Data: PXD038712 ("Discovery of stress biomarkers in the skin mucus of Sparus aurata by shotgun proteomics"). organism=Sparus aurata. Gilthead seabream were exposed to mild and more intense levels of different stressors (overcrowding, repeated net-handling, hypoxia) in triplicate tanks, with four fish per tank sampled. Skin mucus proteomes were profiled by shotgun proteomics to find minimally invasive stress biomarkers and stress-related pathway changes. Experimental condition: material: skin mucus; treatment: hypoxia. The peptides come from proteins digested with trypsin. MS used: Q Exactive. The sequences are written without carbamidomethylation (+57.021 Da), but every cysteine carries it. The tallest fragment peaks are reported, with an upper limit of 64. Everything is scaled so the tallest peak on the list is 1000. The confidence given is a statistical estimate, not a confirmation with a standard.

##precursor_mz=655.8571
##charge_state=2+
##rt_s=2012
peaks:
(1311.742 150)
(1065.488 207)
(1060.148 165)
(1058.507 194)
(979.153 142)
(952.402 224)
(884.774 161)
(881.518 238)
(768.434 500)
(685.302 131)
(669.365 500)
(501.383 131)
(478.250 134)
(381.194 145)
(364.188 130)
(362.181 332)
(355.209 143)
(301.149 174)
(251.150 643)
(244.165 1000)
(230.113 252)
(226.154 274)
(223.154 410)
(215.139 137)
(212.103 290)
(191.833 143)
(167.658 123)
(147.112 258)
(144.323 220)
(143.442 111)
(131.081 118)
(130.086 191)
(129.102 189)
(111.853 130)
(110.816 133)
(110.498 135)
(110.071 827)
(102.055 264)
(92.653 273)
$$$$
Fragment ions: 102.055 [imm. E], 110.071 [imm. H], 129.102 [y1-H2O], 130.086 [y1-NH3], 131.081 [a2], 147.112 [y1], 212.103 [b3-H2O], 230.113 [b3], 301.149 [b4], 355.209 [y3], 669.365 [y6], 768.434 [y7], 881.518 [y8]
Sequence: ASAAELVSINHAK (confident, 99%)
Mods: none
Elemental formula: C56H95N17O19
Share of listed intensity explained: 40%
Backbone bonds with an ion: 7 of 12
From protein: Si:ch211-210b2.2 (LOC115569421, A0A671TIB5)
Organism: Sparus aurata
Neutral mass: 1309.700 Da